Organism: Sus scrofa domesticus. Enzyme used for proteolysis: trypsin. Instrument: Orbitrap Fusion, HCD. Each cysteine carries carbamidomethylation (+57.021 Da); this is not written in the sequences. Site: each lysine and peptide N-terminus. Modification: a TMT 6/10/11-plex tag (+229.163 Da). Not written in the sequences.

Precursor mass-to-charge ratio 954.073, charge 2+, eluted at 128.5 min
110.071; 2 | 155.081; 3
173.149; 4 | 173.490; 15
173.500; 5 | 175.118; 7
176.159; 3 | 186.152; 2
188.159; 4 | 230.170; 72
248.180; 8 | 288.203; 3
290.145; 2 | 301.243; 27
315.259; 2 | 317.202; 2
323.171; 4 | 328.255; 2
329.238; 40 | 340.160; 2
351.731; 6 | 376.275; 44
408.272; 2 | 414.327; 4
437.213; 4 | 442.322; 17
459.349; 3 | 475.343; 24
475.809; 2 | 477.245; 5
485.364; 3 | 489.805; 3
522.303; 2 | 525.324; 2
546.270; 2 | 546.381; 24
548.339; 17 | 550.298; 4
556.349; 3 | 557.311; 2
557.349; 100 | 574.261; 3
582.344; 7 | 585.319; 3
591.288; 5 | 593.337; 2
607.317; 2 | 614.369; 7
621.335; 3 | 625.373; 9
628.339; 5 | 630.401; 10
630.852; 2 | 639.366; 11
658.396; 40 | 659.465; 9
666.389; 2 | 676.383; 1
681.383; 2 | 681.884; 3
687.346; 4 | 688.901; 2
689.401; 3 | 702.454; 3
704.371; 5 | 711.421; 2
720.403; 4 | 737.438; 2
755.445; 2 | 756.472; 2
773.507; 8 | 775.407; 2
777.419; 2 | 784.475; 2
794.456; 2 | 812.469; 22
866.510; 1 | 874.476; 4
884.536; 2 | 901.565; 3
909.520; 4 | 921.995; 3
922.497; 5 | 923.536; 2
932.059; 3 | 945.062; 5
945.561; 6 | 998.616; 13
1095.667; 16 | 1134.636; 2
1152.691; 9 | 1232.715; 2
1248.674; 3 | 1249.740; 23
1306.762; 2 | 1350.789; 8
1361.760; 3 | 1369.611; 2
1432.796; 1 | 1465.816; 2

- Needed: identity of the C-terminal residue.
  The residue is lysine (K).

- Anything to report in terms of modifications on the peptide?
  The answer is no.

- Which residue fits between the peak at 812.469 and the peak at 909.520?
  Between the peaks lies a gap of 97.051, matching proline (P), for which the residue mass is 97.053.

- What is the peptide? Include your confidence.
  VLDTPGPPQNLAVK, near certain, 99%

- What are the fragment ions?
  557.349 -> b3, 230.170 -> cleaved tag, 376.275 -> y1, 658.396 -> b4, 329.238 -> b1, 301.243 -> a1, 475.343 -> y2, 546.381 -> y3, 1249.740 -> y10, 812.469 -> b6, 442.322 -> b2, 548.339 -> y8++, 1095.667 -> y8, 998.616 -> y7, 630.401 -> a4, 659.465 -> y4, 1152.691 -> y9, 625.373 -> y10++, 773.507 -> y5, 1350.789 -> y11, 945.561 -> precursor-NH3++, 477.245 -> int(PGPPQ), 591.288 -> int(PGPPQN), 945.062 -> precursor-H2O++, 550.298 -> int(PPQNL), 437.213 -> int(PPQN), 323.171 -> int(PPQ), 414.327 -> a2, 909.520 -> b7, 155.081 -> int(PG), 621.335 -> int(PPQNLA), 1248.674 -> b10, 901.565 -> y6, 1361.760 -> b11, 737.438 -> b5-H2O, 1465.816 -> y12, 794.456 -> b6-H2O, 1232.715 -> y10-NH3, 340.160 -> int(PQN), 755.445 -> b5, 884.536 -> y6-NH3, 784.475 -> a6, 1134.636 -> b9, 1432.796 -> b12

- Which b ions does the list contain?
  b1, b2, b3, b4, b5, b6, b7, b9, b10, b11 and b12.

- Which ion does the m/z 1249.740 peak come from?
  The ion y10 gives the peak at m/z 1249.740; it corresponds to the last 10 residues (PGPPQNLAVK), charge 1+.